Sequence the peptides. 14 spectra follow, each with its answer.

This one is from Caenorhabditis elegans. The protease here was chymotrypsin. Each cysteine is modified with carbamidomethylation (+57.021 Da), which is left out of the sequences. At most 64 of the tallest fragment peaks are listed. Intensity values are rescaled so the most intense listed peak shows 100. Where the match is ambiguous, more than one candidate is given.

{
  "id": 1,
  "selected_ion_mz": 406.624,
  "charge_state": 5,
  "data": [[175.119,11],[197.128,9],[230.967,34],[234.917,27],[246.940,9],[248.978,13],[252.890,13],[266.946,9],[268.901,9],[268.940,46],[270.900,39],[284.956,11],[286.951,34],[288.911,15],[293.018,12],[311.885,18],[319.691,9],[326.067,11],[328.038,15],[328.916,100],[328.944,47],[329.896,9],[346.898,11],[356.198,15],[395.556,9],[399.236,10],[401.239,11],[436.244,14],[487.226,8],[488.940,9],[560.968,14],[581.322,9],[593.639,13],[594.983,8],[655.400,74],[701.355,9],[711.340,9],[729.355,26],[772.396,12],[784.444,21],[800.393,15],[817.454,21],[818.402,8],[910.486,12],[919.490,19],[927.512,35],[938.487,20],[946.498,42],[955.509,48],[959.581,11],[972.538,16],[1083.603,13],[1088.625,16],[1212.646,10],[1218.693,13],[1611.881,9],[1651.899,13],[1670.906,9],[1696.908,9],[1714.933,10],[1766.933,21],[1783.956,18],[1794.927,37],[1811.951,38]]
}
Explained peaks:
y7+ 817.45
y8+ +E 946.50
b5+ 655.40
b6+ +E 784.44
b8+ +NG 955.51
b9+ +K 1083.60
b10+ +E 1212.65
b15+ 1811.95
b5-NH3++ 319.69
b8-NH3+ 938.49
b15-NH3+ 1794.93
a8+ 927.51
a15+ 1783.96
int(EIR) 399.24
int(RESN) 487.23
Likeliest peptide: RVRKDENGKEIRESNAK
Posterior probability: 90%
Mods: none
Protein: RNA polymerase-associated protein LEO1 (leo-1, Q17431)
Taxon: Caenorhabditis elegans
Cleavage: one end was not made by the enzyme

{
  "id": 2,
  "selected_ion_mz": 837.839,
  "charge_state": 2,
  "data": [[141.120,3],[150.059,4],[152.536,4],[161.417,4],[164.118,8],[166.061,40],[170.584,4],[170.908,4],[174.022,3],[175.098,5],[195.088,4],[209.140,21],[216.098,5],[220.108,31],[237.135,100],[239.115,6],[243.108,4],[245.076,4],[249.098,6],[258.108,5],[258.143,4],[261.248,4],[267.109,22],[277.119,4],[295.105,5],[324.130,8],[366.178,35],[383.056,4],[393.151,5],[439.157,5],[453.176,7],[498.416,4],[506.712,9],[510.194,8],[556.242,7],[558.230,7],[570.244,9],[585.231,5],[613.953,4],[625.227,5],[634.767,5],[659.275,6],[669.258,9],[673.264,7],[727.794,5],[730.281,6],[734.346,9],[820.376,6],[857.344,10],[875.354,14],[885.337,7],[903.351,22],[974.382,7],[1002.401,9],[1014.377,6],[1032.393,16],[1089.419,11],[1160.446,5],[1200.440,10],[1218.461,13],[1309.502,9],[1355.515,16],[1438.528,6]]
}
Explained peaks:
y1+ +M 150.06
y6+ 673.26
y7+ +G 730.28
y12+ 1309.50
y13+ +E 1438.53
b2+ +VH 237.14
b3+ +E 366.18
b9+ 1002.40
b10++ +H 570.24
b11++ +E 634.77
b13++ +AD 727.79
a2+ 209.14
int(ADA) 258.11
int(GHE) 324.13
int(EDGH) 439.16
int(HEAD) 453.18
Likeliest peptide: VHESTFEDGHEADAM
Posterior probability: 99%
Mods: none
Protein: Zinc phosphodiesterase ELAC protein 2 homolog (hoe-1, O44476)
Taxon: Caenorhabditis elegans
Cleavage: one end was not made by the enzyme

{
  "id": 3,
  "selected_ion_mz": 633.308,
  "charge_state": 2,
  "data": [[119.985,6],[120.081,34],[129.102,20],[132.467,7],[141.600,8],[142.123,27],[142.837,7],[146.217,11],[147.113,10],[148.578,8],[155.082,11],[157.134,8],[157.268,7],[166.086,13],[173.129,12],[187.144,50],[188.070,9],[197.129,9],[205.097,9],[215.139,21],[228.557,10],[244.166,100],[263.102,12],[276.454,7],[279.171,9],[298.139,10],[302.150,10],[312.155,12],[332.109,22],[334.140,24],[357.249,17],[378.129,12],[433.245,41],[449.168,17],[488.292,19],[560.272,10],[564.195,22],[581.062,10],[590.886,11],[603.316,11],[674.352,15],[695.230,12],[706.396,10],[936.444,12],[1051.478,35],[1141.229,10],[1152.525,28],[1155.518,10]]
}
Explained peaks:
y1+ +K 147.11
y2+ +P 244.17
y3+ +L 357.25
y4+ +M 488.29
y5+ +D 603.32
y6+ +A 674.35
y8+ +DF 936.44
y9+ +D 1051.48
y10+ +T 1152.53
b2+ +IT 215.14
y1-H2O+ 129.10
b2-H2O+ 197.13
b3-H2O+ 312.16
a2+ 187.14
int(DF) 263.10
int(TDD) 332.11
int(DFA) 334.14
int(DDF) 378.13
int(DDFA) 449.17
F immonium 120.08
Likeliest peptide: ITDDFADMLPK
Posterior probability: 99%
Mods: none
Protein: Endoplasmin homolog (enpl-1, Q22235)
Taxon: Caenorhabditis elegans
Cleavage: one end was not made by the enzyme

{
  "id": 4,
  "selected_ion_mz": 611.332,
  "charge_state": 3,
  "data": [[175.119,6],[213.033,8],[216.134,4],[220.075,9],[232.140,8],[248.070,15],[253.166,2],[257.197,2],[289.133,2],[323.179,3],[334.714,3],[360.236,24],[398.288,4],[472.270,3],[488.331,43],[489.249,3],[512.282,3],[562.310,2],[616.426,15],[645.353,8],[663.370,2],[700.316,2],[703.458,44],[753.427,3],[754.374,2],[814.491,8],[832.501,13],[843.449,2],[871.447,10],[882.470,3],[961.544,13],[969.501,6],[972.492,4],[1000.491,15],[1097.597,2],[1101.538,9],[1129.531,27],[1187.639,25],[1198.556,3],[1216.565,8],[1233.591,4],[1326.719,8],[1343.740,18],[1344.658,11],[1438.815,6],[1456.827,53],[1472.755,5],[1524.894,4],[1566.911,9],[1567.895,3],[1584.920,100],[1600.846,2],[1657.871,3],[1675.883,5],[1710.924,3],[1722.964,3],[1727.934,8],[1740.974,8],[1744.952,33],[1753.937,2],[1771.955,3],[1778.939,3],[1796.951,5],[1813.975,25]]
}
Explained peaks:
y1+ +R 175.12
y2+ +G 232.14
y3+ +K 360.24
y4+ +K 488.33
y5+ +K 616.43
y6+ +S 703.46
y7+ +E 832.50
y8+ +E 961.54
y10+ +PE 1187.64
y11+ +R 1343.74
y12+ +L 1456.83
y13+ +K 1584.92
y14+ +C 1744.95
b2+ +SC 248.07
b4+ +KL 489.25
b5+ +R 645.35
b5++ 323.18
b7+ +PE 871.45
b8+ +E 1000.49
b9+ +E 1129.53
b10+ +S 1216.57
b11+ +K 1344.66
b12+ +K 1472.76
b13+ +K 1600.85
b14+ +G 1657.87
y7-H2O+ 814.49
y8-H2O++ 472.27
y11-NH3+ 1326.72
y11-H2O++ 663.37
y12-H2O+ 1438.82
y13-H2O+ 1566.91
y13-NH3+ 1567.90
y14-NH3+ 1727.93
b10-H2O+ 1198.56
a2+ 220.08
a7+ 843.45
a8+ 972.49
a9+ 1101.54
int(SK) 216.13
int(KK) 257.20
int(CK) 289.13
int(KLR) 398.29
int(PEEESK) 700.32
Likeliest peptide: SCKLRPEEESKKKGR
Posterior probability: 99%
Mods: only the fixed ones
Protein: LDL receptor repeat-containing protein egg-1 (egg-1, Q09967)
Taxon: Caenorhabditis elegans
Cleavage: one end was not made by the enzyme

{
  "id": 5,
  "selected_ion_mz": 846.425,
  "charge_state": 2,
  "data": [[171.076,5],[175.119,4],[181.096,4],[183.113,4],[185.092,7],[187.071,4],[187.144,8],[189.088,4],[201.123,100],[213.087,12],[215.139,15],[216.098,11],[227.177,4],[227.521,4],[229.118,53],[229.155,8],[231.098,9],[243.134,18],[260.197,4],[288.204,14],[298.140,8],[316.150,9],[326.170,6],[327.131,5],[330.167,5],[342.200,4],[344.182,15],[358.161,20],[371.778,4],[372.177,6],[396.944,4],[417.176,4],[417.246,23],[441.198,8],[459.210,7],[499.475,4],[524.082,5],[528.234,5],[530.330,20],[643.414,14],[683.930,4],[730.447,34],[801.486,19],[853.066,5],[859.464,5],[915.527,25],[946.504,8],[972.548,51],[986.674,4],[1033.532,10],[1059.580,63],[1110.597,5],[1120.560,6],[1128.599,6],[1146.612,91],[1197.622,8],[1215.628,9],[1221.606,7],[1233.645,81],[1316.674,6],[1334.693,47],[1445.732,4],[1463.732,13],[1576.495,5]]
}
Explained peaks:
y2+ +RL 288.20
y3+ +E 417.25
y4+ +I 530.33
y5+ +L 643.41
y6+ +S 730.45
y7+ +A 801.49
y8+ +N 915.53
y9+ +G 972.55
y10+ +S 1059.58
y11+ +S 1146.61
y12+ +S 1233.65
y13+ +T 1334.69
y14+ +E 1463.73
b2+ +DL 229.12
b3+ +E 358.16
b4+ +T 459.21
y11-H2O+ 1128.60
y12-H2O+ 1215.63
y13-H2O+ 1316.67
y14-H2O+ 1445.73
b4-H2O+ 441.20
b5-H2O+ 528.23
a2+ 201.12
a3+ 330.17
int(TS-H2O) 171.08
int(TS) 189.09
int(ET-H2O) 213.09
int(LE-CO) 215.14
int(LI) 227.18
int(ET) 231.10
int(LE) 243.13
int(LET-H2O) 326.17
int(LET) 344.18
Likeliest peptide: DLETSSSGNASLIERL
Posterior probability: 99%
Mods: none
Protein: Lamin-1 (lmn-1, Q21443)
Taxon: Caenorhabditis elegans
Cleavage: one end was not made by the enzyme

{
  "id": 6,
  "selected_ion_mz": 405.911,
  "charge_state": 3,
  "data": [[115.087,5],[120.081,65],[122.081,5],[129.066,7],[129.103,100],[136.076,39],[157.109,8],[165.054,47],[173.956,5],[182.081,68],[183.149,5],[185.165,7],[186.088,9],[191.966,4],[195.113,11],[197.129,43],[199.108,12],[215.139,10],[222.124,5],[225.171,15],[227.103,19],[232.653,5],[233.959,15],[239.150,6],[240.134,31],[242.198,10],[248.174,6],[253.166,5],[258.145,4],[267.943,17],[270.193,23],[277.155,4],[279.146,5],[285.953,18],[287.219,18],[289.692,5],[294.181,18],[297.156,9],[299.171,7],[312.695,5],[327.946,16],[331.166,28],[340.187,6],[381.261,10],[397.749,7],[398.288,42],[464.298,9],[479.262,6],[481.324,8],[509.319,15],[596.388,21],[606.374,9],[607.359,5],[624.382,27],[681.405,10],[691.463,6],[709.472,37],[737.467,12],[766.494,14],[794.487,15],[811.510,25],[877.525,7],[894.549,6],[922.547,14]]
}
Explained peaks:
y2+ +KF 294.18
y4+ +GQ 479.26
y4++ 240.13
b2+ +RL 270.19
b3+ +K 398.29
b4++ +P 248.17
b5+ +E 624.38
b5++ 312.70
b6+ +L 737.47
b7+ +G 794.49
b7++ 397.75
b8+ +Q 922.55
y2-NH3+ 277.16
b2-NH3+ 253.17
b3-NH3+ 381.26
b5-H2O+ 606.37
b5-NH3+ 607.36
a2+ 242.20
a5+ 596.39
a6+ 709.47
a7+ 766.49
a8+ 894.55
int(LGQ) 299.17
int(PEL) 340.19
F immonium 120.08
Likeliest peptide: RLKPELGQKF
Posterior probability: 99%
Mods: none
Cleavage: one end was not made by the enzyme

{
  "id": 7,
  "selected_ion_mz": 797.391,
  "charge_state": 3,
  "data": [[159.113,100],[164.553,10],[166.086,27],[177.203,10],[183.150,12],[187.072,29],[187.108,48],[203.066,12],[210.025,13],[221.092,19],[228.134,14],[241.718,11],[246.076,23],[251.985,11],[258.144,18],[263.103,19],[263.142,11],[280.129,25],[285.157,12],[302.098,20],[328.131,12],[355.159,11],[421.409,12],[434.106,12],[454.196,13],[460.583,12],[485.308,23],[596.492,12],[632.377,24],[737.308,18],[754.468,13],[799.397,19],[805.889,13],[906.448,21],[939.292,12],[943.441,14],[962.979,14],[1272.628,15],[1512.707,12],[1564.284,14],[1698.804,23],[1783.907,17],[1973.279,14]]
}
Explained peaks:
y1+ +F 166.09
y2+ +N 280.13
b2+ +SV 187.11
b3+ +A 258.14
b9+ 943.44
b16+ 1698.80
b17++ +L 906.45
y2-NH3+ 263.10
b4-H2O+ 355.16
a2+ 159.11
int(AD) 187.07
int(NL) 228.13
int(GNL) 285.16
int(DAD) 302.10
Likeliest peptide: SVADADEVRKNLNDGNLIGENF
Posterior probability: 90%
Mods: none
Protein: Embryonic developmental protein tofu-6 (tofu-6, Q09293)
Taxon: Caenorhabditis elegans
Cleavage: one end was not made by the enzyme

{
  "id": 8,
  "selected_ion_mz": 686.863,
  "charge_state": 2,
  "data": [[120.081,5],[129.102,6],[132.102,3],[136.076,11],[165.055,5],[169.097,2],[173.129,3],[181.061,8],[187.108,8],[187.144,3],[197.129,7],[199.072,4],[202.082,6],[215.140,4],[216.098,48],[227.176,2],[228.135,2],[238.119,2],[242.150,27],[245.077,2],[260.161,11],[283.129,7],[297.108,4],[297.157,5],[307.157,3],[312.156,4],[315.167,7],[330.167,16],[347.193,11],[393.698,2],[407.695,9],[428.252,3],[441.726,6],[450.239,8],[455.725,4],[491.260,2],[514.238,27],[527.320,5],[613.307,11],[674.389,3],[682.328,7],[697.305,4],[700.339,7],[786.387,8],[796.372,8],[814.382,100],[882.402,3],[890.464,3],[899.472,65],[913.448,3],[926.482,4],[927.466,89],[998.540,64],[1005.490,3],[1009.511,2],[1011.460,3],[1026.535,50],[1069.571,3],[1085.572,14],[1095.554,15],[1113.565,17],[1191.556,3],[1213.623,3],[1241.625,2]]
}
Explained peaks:
y1+ +L 132.10
y2+ +Q 260.16
y3+ +S 347.19
b5+ 514.24
b6+ +V 613.31
b6++ 307.16
b7+ +S 700.34
b8+ +N 814.38
b8++ 407.70
b9+ +I 927.47
b10+ +V 1026.54
b11+ +S 1113.57
b12+ +Q 1241.63
y2-H2O+ 242.15
y3-NH3+ 330.17
y4-H2O+ 428.25
b7-H2O+ 682.33
b8-H2O+ 796.37
b9-NH3++ 455.73
b10-NH3+ 1009.51
b11-H2O+ 1095.55
a8+ 786.39
a9+ 899.47
a10+ 998.54
a11+ 1085.57
a12+ 1213.62
int(VS-H2O) 169.10
int(VS) 187.11
int(SN) 202.08
int(SQ) 216.10
int(NI) 228.14
int(SNI-H2O) 297.16
int(SNI) 315.17
Likeliest peptide: GRQGDVSNIVSQL
Posterior probability: 99%
Mods: none
Protein: RuvB-like 1 (ruvb-1, O17607)
Taxon: Caenorhabditis elegans
Cleavage: one end was not made by the enzyme

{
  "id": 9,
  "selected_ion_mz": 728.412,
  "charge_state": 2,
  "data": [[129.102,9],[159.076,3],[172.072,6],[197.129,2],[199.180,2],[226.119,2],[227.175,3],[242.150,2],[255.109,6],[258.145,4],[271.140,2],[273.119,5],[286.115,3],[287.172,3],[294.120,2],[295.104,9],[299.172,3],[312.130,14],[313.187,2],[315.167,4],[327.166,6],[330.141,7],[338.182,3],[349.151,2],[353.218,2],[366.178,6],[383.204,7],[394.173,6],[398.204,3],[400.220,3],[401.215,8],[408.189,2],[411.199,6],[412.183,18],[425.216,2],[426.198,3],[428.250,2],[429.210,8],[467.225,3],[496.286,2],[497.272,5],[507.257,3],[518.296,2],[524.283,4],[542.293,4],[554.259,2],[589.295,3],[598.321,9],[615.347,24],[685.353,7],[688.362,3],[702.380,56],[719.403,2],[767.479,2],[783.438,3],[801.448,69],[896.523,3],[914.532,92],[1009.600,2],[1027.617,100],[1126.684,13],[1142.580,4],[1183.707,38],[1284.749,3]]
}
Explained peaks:
y4+ 518.30
y5+ +P 615.35
y6+ +S 702.38
y7+ +V 801.45
y8+ +I 914.53
y9+ +I 1027.62
y10+ +V 1126.68
y11+ +G 1183.71
y12+ +T 1284.75
b2+ +NG 172.07
b3+ +T 273.12
b4+ +G 330.14
b5+ +V 429.21
b6+ +I 542.29
y3-NH3+ 400.22
y5-NH3+ 598.32
y6-NH3+ 685.35
y7-H2O+ 783.44
y8-H2O+ 896.52
y9-H2O+ 1009.60
b3-H2O+ 255.11
b4-H2O+ 312.13
b5-H2O+ 411.20
b5-NH3+ 412.18
b6-H2O+ 524.28
a5+ 401.22
p-H2O++ 719.40
int(GT) 159.08
int(II-CO) 199.18
int(II) 227.18
int(TGV) 258.15
int(GTGV) 315.17
Likeliest peptide: NGTGVIIVSPTREL
Posterior probability: 99%
Mods: none
Protein: ATP-dependent RNA helicase (B0511.6, O61815)
Taxon: Caenorhabditis elegans
Cleavage: one end was not made by the enzyme

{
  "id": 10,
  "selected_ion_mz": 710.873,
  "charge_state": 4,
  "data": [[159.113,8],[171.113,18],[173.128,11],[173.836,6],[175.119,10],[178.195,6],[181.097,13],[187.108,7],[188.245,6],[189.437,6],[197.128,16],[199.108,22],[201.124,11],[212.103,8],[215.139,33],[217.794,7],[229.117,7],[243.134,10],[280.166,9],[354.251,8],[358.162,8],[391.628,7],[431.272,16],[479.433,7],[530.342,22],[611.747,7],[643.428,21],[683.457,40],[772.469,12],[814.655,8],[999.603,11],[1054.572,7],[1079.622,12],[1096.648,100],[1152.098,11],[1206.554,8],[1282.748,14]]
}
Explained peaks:
y1+ +R 175.12
y3+ +KQ 431.27
y4+ +V 530.34
y5+ +I 643.43
y6+ +E 772.47
y8+ +NL 999.60
y9+ +P 1096.65
y11+ +SV 1282.75
b2+ +EL 243.13
y9-NH3+ 1079.62
a2+ 215.14
int(SV-CO) 159.11
int(PT-CO) 171.11
int(TV-CO) 173.13
int(PT-H2O) 181.10
int(SV) 187.11
int(VP) 197.13
int(PT) 199.11
int(TV) 201.12
int(PN) 212.10
int(VE) 229.12
int(VEE) 358.16
Likeliest peptide: ELPTVEEIENEM[+15.9949]KSVPNLEIVKQR
Posterior probability: 90%
Mods: oxidation on M12
Protein: 26S rRNA (cytosine-C(5))-methyltransferase nsun-1 (nsun-1, Q9TYV5)
Taxon: Caenorhabditis elegans
Cleavage: one end was not made by the enzyme

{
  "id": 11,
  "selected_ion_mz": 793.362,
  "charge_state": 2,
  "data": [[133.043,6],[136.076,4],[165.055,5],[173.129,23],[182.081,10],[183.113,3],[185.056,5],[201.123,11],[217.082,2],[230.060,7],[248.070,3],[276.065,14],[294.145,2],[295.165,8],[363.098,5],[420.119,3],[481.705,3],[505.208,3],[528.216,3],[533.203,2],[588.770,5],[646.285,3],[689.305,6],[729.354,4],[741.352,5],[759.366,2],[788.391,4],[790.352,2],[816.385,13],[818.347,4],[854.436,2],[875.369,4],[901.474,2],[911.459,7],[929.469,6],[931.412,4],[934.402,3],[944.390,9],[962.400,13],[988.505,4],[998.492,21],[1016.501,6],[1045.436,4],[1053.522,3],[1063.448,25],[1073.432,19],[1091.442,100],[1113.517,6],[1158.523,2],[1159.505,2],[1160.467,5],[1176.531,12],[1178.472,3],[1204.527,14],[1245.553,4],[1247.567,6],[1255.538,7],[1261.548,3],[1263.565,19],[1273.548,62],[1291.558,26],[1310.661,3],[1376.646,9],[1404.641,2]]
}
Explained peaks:
y1+ +Y 182.08
y2+ +I 295.17
y9+ 1053.52
y12+ +SGI 1310.66
b2+ +CD 276.07
b3+ +S 363.10
b4+ +G 420.12
b5+ +I 533.20
b6+ +R 689.31
b7+ +E 818.35
b8+ +G 875.37
b9+ +S 962.40
b9++ 481.71
b10+ +E 1091.44
b11+ +I 1204.53
b12+ +S 1291.56
b12++ 646.29
b13+ +I 1404.64
b9-H2O+ 944.39
b10-H2O+ 1073.43
b12-H2O+ 1273.55
a1+ 133.04
a2+ 248.07
a5+ 505.21
a7+ 790.35
a9+ 934.40
a10+ 1063.45
a11+ 1176.53
a12+ 1263.57
a13+ 1376.65
int(IS-CO) 173.13
int(IS-H2O) 183.11
int(IS) 201.12
int(SE) 217.08
Y immonium 136.08
Likeliest peptide: CDSGIREGSEISIY
Posterior probability: 99%
Mods: only the fixed ones
Protein: Propionyl-CoA carboxylase alpha chain, mitochondrial (pcca-1, Q19842)
Taxon: Caenorhabditis elegans
Cleavage: one end was not made by the enzyme

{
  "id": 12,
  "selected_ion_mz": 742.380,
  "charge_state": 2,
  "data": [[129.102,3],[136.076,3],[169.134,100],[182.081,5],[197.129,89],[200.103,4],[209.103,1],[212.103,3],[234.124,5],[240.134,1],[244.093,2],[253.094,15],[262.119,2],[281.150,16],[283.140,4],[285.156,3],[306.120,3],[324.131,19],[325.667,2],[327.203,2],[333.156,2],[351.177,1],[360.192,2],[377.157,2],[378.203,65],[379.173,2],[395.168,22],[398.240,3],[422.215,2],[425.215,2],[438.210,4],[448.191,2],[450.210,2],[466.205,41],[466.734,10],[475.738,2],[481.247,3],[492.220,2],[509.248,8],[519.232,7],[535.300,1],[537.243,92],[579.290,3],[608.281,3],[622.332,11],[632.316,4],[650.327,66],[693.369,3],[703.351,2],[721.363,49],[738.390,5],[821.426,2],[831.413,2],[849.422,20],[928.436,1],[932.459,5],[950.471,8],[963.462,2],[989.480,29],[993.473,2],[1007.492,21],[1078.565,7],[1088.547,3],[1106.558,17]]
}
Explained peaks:
y1+ +Y 182.08
y2+ +V 281.15
y3+ +P 378.20
b2+ +DH 253.09
b3+ +A 324.13
b4+ +A 395.17
b5+ +A 466.21
b6+ +A 537.24
b7+ +I 650.33
b7++ 325.67
b8+ +A 721.36
b9+ +Q 849.42
b9++ 425.22
b10+ +T 950.47
b10++ 475.74
b11+ +G 1007.49
b12+ +V 1106.56
y3-H2O+ 360.19
b3-H2O+ 306.12
b4-H2O+ 377.16
b5-H2O+ 448.19
b6-H2O+ 519.23
b7-H2O+ 632.32
b8-H2O+ 703.35
b9-H2O+ 831.41
b10-H2O+ 932.46
b10-H2O++ 466.73
b11-H2O+ 989.48
b12-H2O+ 1088.55
a5+ 438.21
a6+ 509.25
a7+ 622.33
a8+ 693.37
a9+ 821.43
a12+ 1078.57
int(VP-CO) 169.13
int(VP) 197.13
int(AQ) 200.10
int(HA) 209.10
int(AAAA) 285.16
int(AAAI) 327.20
int(HAAA) 351.18
Y immonium 136.08
Likeliest peptide: DHAAAAIAQTGVPVY
Posterior probability: 99%
Mods: none
Protein: Adenosylhomocysteinase (ahcy-1, P27604)
Taxon: Caenorhabditis elegans
Cleavage: one end was not made by the enzyme

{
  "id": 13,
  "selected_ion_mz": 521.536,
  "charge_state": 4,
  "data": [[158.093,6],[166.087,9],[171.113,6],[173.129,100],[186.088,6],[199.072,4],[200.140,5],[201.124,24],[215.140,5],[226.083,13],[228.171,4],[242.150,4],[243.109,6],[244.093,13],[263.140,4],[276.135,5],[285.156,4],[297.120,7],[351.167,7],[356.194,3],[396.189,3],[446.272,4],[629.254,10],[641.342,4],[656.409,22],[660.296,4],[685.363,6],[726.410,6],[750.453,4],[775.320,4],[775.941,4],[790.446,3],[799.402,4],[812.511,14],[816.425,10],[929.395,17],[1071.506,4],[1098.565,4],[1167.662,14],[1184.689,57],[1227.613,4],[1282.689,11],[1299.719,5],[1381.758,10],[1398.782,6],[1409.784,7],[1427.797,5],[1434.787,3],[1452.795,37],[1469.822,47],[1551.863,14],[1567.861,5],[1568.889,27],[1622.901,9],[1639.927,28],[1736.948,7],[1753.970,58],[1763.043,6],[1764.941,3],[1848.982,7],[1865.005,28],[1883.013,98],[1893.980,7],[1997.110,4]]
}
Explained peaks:
y4+ 446.27
y6+ +PI 656.41
y7+ +R 812.51
y10+ +TRD 1184.69
y11+ +D 1299.72
y12+ +V 1398.78
y13+ +A 1469.82
y14+ +V 1568.89
y15+ +A 1639.93
y16+ +N 1753.97
y17+ +E 1883.01
b2+ +SL 201.12
y1-NH3+ 158.09
y10-NH3+ 1167.66
y11-NH3+ 1282.69
y12-NH3+ 1381.76
y13-NH3+ 1452.80
y13-H2O++ 726.41
y14-NH3+ 1551.86
y14-H2O++ 775.94
y15-NH3+ 1622.90
y16-NH3+ 1736.95
y17-H2O+ 1865.01
a2+ 173.13
int(AV) 171.11
int(NA) 186.09
int(EN-H2O) 226.08
int(AVA) 242.15
int(EN) 244.09
int(NAV) 285.16
int(NAVA) 356.19
Likeliest peptide: SLENAVAVDTRDRPILASR
Posterior probability: 99%
Mods: none
Protein: SAM50-like protein gop-3 (gop-3, P46576)
Taxon: Caenorhabditis elegans
Cleavage: one end was not made by the enzyme

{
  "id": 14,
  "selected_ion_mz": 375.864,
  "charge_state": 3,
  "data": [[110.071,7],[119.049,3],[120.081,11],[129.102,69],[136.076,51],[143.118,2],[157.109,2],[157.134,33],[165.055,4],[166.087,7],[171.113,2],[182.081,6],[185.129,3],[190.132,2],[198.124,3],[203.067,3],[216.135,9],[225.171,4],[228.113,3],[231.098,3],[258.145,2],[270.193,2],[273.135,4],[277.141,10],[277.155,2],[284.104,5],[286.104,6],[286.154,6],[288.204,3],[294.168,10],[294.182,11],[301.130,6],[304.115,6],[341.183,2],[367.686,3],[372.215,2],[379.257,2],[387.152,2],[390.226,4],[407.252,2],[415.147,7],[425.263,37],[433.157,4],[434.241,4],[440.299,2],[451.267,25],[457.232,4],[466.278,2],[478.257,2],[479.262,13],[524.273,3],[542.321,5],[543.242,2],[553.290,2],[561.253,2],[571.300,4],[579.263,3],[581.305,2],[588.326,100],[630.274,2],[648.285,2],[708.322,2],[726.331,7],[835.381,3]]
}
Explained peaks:
y1+ +F 166.09
y2+ +K 294.18
y4+ +TE 524.27
y6+ +SD 726.33
b2+ +AI 185.13
y2-NH3+ 277.16
y6-H2O+ 708.32
a2+ 157.13
F immonium 120.08
Likeliest peptide: AISKSDTEKF
Posterior probability: 90%
Mods: none
Protein: CSD domain-containing protein (cey-3, P91398)
Taxon: Caenorhabditis elegans
Cleavage: one end was not made by the enzyme